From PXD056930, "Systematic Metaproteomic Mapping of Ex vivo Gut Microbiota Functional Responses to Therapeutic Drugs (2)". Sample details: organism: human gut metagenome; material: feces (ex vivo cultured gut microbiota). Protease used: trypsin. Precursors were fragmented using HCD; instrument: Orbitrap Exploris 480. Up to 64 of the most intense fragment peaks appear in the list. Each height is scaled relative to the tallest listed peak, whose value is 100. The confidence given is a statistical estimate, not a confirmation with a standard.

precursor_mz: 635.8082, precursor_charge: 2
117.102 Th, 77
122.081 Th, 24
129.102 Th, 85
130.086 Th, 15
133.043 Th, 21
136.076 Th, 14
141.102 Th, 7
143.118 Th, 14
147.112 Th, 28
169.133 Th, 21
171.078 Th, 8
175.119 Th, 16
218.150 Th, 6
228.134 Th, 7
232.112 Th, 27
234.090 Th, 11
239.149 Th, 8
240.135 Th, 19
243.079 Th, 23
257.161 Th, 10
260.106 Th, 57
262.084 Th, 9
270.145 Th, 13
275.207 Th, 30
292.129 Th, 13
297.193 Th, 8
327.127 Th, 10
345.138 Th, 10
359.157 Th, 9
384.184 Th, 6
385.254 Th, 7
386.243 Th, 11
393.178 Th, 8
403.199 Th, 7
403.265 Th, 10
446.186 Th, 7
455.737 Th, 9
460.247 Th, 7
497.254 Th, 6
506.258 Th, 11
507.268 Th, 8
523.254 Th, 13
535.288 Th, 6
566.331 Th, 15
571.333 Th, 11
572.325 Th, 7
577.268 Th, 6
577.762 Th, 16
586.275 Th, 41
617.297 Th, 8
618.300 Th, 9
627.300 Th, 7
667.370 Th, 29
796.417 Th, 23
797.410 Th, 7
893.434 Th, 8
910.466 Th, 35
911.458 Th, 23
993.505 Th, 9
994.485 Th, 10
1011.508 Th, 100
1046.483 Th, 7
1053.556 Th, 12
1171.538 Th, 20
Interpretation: VC(+57.02)TNETYQKK, probability 99%
Modified residues: carbamidomethylation on C2; Molecular formula: C53H87N15O19S; Error: -0.4 ppm; Intensity explained: 64%; Bond coverage: 9 of 9; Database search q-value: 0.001; Measured neutral mass: 1269.602 Da; Stretches of unproven order: none
Assignments: y1 147.112, y2 275.207, y3 403.265, y4 566.331, y5 667.370, y6 796.417, y7 910.466, y7^2 455.737, y8 1011.508, y8^2 506.258, y9 1171.538, y9^2 586.275, b2 260.106, y1-H2O 129.102, y1-NH3 130.086, y3-H2O 385.254, y3-NH3 386.243, y7-NH3 893.434, y8-H2O 993.505, y8-NH3 994.485, y8-H2O^2 497.254, y9-H2O^2 577.268, y9-NH3^2 577.762, a2 232.112, int. C(+57.02)T-CO 234.090, int. QK 257.161, int. C(+57.02)T 262.084, int. YQ 292.129, int. TNE-H2O 327.127, int. TNE 345.138, int. TYQ 393.178, int. TNET 446.186, imm. C(cam) 133.043, imm. Y 136.076